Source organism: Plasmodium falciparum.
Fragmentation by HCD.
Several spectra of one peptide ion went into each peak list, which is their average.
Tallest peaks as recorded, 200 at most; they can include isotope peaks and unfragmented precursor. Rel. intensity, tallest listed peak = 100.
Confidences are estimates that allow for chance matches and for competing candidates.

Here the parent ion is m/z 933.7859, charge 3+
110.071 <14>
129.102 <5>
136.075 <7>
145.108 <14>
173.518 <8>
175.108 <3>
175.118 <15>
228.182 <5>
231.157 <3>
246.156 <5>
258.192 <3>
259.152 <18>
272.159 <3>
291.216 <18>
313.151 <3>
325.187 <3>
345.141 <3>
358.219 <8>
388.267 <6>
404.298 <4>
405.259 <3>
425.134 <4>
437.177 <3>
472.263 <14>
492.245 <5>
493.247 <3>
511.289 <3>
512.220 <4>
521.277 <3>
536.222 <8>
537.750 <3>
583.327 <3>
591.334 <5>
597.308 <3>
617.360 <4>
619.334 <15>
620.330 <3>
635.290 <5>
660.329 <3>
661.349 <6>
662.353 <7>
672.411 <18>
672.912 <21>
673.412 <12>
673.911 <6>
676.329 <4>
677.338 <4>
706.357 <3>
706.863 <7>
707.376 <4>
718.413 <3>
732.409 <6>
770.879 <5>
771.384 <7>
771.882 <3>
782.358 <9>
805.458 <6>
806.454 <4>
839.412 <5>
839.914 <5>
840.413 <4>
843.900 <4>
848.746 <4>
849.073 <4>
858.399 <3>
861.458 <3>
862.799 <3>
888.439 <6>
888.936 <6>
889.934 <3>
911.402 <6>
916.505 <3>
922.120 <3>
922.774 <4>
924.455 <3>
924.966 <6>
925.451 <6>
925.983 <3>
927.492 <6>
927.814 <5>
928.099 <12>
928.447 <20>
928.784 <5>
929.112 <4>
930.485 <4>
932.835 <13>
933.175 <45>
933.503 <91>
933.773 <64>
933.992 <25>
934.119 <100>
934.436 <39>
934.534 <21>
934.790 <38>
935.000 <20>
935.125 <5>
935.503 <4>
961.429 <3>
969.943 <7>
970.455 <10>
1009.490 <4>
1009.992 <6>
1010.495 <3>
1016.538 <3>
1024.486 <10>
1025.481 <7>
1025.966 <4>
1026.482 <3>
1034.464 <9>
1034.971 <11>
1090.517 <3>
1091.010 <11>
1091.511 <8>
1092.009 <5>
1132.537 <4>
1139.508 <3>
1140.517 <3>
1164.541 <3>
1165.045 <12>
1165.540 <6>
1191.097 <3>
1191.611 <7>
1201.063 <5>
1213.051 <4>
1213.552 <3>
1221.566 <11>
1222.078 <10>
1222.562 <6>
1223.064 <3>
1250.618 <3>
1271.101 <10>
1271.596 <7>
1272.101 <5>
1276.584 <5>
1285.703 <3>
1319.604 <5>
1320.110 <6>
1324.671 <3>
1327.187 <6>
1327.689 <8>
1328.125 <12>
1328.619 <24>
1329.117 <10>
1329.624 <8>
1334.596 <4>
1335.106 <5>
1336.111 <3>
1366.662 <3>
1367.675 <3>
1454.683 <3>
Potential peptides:
1) (itraq4)-NVNFIEC(cam)THEK(itraq4)DLEFVC(cam)SNR (0.99)
Modified residues: an iTRAQ 4-plex tag on the N-terminus, carbamidomethylation on C7, an iTRAQ 4-plex tag on K11 and carbamidomethylation on C17; Calculated monoisotopic mass: 2798.3360 Da; Share of listed intensity explained: 43%; Cleavages seen: 16 of 19; Species: Plasmodium falciparum; Order taken from the database: C7-T8, C17-N19
Labelled peaks: 110.07: imm. H | 145.11: whole tag | 175.12: y1 | 231.16: a1 | 259.15: b1 | 358.22: b2 | 472.26: b3 | 536.22: y4 | 591.33: a4 | 619.33: b4 | 620.33: b4 M+1 | 635.29: y5 | 706.36: y10(2+) | 732.41: b5 | 770.88: y11(2+) | 771.38: y11(2+) M+1 | 771.88: y11(2+) M+2 | 782.36: y6 | 839.41: y12(2+) | 839.91: y12(2+) M+1 | 840.41: y12(2+) M+2 | 861.46: b6 | 888.44: b12(2+) | 888.94: b12(2+) M+1 | 911.40: y7 | 928.10: precursor-17(3+) | 928.45: precursor-17(3+) M+1 | 928.78: precursor-17(3+) M+2 | 929.11: precursor-17(3+) M+3 | 933.77: precursor(3+) | 934.12: precursor(3+) M+1 | 961.43: y14-17(2+) | 969.94: y14(2+) | 970.46: y14(2+) M+1 | 1009.49: b14(2+) | 1009.99: b14(2+) M+1 | 1010.50: b14(2+) M+2 | 1024.49: y8 | 1025.48: y8 M+1 | 1025.97: y15-17(2+) | 1026.48: y15-17(2+) M+1 | 1034.46: y15(2+) | 1034.97: y15(2+) M+1 | 1091.01: y16(2+) | 1091.51: y16(2+) M+1 | 1092.01: y16(2+) M+2 | 1139.51: y9 | 1140.52: y9 M+1 | 1164.54: y17(2+) | 1213.05: y18-17(2+) | 1213.55: y18-17(2+) M+1 | 1221.57: y18(2+) | 1222.08: y18(2+) M+1 | 1222.56: y18(2+) M+2 | 1223.06: y18(2+) M+3 | 1271.10: y19(2+) | 1271.60: y19(2+) M+1 | 1272.10: y19(2+) M+2